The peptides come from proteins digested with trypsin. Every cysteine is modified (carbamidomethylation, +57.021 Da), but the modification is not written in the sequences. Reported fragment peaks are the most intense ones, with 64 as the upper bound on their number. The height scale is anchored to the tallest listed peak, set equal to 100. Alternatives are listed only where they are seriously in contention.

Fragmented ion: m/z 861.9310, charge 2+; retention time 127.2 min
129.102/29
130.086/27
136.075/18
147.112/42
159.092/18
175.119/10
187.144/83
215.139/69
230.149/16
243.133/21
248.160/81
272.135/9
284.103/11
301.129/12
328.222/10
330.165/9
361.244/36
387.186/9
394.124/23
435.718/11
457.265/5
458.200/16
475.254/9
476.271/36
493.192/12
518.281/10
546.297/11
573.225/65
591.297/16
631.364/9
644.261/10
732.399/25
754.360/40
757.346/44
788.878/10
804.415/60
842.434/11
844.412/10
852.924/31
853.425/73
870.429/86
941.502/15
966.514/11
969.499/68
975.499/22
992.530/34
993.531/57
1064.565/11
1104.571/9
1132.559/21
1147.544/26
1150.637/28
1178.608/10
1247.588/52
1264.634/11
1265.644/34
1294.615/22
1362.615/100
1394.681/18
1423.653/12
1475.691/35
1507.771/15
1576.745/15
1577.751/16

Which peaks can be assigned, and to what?
y1 at 147.112 | y2 at 248.160 | y3 at 361.244 | y4 at 476.271 | y5 at 591.297 | y6 at 754.360 | y7 at 853.425 | y8 at 966.514 | y10 at 1150.637 | y14++ at 804.415 | b2 at 272.135 | b4 at 458.200 | b5 at 573.225 | b6 at 644.261 | b7 at 757.346 | b8 at 870.429 | b8++ at 435.718 | b9 at 969.499 | b10 at 1132.559 | b11 at 1247.588 | b12 at 1362.615 | b13 at 1475.691 | b14 at 1576.745 | b14++ at 788.878 | y1-H2O at 129.102 | y1-NH3 at 130.086 | y2-H2O at 230.149 | a8 at 842.434 | a9 at 941.502 | a10 at 1104.571 | prec-H2O++ at 852.924 | int. LT-CO at 187.144 | int. LT at 215.139 | int. DLT at 330.165 | int. YDD at 394.124 | int. VYDD at 493.192 | Y immonium at 136.075 | b14 iso1 at 1577.751

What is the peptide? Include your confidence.
DRGEDALIVYDDLTK (confidence 99%)

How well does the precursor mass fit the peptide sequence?
The calculated m/z equals 861.9309; accordingly, the error equals +0.1 ppm.

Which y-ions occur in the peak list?
y1, y2, y3, y4, y5, y6, y7, y8, y10 and y14.